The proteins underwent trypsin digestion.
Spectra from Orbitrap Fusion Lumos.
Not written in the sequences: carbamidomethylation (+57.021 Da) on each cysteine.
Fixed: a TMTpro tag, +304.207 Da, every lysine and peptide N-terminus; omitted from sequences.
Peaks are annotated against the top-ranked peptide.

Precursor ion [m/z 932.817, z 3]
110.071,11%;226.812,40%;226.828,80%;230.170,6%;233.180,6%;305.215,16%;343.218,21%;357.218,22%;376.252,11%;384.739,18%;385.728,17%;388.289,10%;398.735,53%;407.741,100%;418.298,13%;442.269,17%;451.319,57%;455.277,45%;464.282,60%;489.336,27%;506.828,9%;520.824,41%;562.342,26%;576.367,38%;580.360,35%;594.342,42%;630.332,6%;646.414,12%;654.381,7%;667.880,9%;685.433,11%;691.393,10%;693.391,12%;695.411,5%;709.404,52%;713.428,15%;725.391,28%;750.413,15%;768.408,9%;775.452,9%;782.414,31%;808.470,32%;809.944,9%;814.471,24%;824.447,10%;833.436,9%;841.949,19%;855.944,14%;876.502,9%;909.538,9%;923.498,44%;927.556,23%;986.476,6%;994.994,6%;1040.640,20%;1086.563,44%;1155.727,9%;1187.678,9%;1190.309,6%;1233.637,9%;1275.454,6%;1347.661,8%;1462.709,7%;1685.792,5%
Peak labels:
110.071,Imm-H
305.215,tag ion
357.218,b4++
376.252,b1
398.735,b5-H2O++
407.741,b5++
451.319,y1
455.277,b6-H2O++
464.282,b6++
489.336,b2
520.824,b7++
576.367,b3
580.360,y2
594.342,b8++
667.880,b9++
685.433,a4
691.393,y3-H2O
695.411,b4-H2O
709.404,y3
713.428,b4
725.391,b10++
782.414,b11++
808.470,y4
814.471,b5
855.944,b12++
909.538,b6-H2O
923.498,y5
927.556,b6
986.476,b14-NH3++
994.994,b14++
1040.640,b7
1086.563,y6
1187.678,b8
1233.637,y7
1347.661,y8
1462.709,y9
What it could be:
  ALSHTLLM(+15.99)FDNFYDVEEK | 99%
PTMs: oxidation on M8
Molecular formula: C115[13C]14H196N24[15N]4O38S
Backbone bonds with an ion: 17 of 17
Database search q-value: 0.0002